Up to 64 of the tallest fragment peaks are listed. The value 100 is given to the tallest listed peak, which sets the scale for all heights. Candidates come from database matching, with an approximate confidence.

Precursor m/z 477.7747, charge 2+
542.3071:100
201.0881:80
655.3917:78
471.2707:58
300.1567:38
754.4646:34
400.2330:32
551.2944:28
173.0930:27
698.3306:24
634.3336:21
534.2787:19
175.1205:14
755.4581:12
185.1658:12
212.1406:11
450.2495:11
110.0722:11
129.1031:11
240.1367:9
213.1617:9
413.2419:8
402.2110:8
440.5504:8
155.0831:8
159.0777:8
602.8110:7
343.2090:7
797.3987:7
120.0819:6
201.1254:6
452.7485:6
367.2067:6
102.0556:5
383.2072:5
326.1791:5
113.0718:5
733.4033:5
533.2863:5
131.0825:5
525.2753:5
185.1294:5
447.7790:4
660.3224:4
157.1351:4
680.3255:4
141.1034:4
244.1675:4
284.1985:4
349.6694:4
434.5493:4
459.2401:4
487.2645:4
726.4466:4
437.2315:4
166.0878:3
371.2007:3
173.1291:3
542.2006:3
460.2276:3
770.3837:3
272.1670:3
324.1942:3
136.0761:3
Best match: AEVLAAGPAR
Match probability: 99%
Formula: C41H71N13O13
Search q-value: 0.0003
Protein: Peptidase M16 (C3Y92_01585, A0A4P6HFW0)
Measured neutral mass: 953.535 Da
Assignments: 102.06: imm E, 155.08: GP internal, 157.14: LA-CO internal, 173.09: a2, 175.12: y1, 185.13: LA internal, 185.17: VL-CO internal, 201.09: b2, 213.16: VL internal, 284.20: VLA internal, 300.16: b3, 343.21: y3, 383.21: y4-NH3, 400.23: y4, 413.24: b4, 471.27: y5, 542.31: y6, 655.39: y7, 754.46: y8

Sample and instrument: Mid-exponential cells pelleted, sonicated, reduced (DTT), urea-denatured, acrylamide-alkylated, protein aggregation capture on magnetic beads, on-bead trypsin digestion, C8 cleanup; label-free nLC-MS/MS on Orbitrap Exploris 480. Sample conditions: material: cells; genotype: wild type; treatment: electron donor: methanol; dose: 20 mM; medium: sulfate basal medium with cobalt and vitamin B12; time: mid-exponential phase. Digestion protease: trypsin. Data were collected with HCD fragmentation on Orbitrap Exploris 480.